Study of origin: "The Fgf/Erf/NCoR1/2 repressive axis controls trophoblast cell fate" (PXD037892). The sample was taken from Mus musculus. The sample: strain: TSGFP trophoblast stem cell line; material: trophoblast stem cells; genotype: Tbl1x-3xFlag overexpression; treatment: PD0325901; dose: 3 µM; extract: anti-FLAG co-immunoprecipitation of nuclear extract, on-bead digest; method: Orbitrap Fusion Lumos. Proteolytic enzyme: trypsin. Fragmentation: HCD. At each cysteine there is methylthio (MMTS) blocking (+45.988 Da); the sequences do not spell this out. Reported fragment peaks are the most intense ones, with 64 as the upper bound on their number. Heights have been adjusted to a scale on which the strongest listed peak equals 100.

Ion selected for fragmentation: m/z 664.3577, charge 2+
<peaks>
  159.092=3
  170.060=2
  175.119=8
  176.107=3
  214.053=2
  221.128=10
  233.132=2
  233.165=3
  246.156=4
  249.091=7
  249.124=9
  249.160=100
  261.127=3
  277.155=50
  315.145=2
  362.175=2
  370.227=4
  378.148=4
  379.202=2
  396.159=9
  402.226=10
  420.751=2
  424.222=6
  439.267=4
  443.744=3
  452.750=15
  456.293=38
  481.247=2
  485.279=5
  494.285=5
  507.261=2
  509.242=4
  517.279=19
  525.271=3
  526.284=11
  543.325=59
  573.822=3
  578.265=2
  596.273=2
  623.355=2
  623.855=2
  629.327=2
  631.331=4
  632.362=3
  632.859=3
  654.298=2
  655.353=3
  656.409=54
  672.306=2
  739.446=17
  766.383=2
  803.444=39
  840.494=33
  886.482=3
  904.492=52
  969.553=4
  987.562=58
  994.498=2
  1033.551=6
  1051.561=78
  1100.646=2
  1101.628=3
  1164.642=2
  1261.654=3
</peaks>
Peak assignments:
y1+	175.12
internal-FT-CO	221.13
internal-M[Oxidation]L-CO	233.13
y2+	246.16
internal-TM[Oxidation]	249.09
internal-FT	249.12
a2+	249.16
internal-M[Oxidation]L	261.13
b2+	277.16
internal-TM[Oxidation]L	362.18
y7-CH4SO++	370.23
internal-FTM[Oxidation]-H2O	378.15
internal-FTM[Oxidation]	396.16
y7++	402.23
y8-CH4SO++	420.75
b3+	424.22
y4-NH3+	439.27
y8-H2O++	443.74
y8++	452.75
y4+	456.29
y9-CH4SO++	494.29
b4-H2O+	507.26
internal-IFTM[Oxidation]	509.24
y9-H2O++	517.28
b4+	525.27
y9++	526.28
y5+	543.33
y10-H2O++	573.82
precursor-CH4SO++	632.36
precursor-CH4SO++ 13C	632.86
b5-H2O+	654.30
precursor-H2O++	655.35
y6+	656.41
b5+	672.31
y7-CH4SO+	739.45
y7+	803.44
y8-CH4SO+	840.49
y8-H2O+	886.48
y8+	904.49
y9-CH4SO+	987.56
y9-H2O+	1033.55
y9+	1051.56
y10-CH4SO+	1100.65
y10+	1164.64
Possible identities:
1. YIFTM[Oxidation]LSPLAR - 99%
Mods: oxidation on M5 | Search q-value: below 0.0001 | Protein's organism: Mus musculus
Likely co-fragmented peptide: WQVVDTPGILDHPLEDR [z=3] - b2+ 315.15, y5+ 629.33, y6+ 766.38, y8+ 994.50, y11+ 1261.65